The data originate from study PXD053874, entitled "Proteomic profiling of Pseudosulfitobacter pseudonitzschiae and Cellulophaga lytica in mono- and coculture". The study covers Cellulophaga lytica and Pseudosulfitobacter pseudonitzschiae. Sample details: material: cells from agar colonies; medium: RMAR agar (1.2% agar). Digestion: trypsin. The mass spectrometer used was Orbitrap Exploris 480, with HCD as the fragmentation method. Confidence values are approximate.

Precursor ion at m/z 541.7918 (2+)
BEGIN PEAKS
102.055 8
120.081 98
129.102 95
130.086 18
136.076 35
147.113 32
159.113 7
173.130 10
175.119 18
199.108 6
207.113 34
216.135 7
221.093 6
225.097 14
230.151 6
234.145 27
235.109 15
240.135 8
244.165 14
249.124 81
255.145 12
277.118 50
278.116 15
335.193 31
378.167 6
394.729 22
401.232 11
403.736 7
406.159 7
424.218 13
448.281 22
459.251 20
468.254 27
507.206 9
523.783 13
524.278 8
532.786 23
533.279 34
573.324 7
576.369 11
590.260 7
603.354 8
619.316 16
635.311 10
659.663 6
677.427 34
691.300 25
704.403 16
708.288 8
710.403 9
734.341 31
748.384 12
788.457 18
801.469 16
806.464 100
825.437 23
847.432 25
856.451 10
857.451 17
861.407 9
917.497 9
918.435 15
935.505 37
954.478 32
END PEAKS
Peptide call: FEETKLTSK
Estimated probability: 0.99
PTMs: none
Chemical formula: C48H79N11O17
Mass error: +3.2 ppm
Bonds covered: 8 of 8
Protein: Chemotaxis methyl-accepting receptor HlyB-like 4HB MCP domain-containing protein (Celly_0932, F0RDL5)
Location: 92-100
Protein's organism: Cellulophaga lytica
Order taken from the database: none
Interpreted peaks:
806.464 → y7
120.081 → imm(F)
129.102 → y1-18
249.124 → a2
277.118 → b2
935.505 → y8
677.427 → y6
533.279 → precursor-17^2
147.113 → y1
335.193 → y3
234.145 → y2
468.254 → y8^2
532.786 → precursor-18^2
448.281 → y4
394.729 → y7-18^2
459.251 → y8-18^2
130.086 → y1-17
788.457 → y7-18
748.384 → b6
576.369 → y5
635.311 → b5
507.206 → b4
917.497 → y8-18
102.055 → imm(E)
406.159 → b3
403.736 → y7^2
216.135 → y2-18
378.167 → a3
230.151 → int(TK)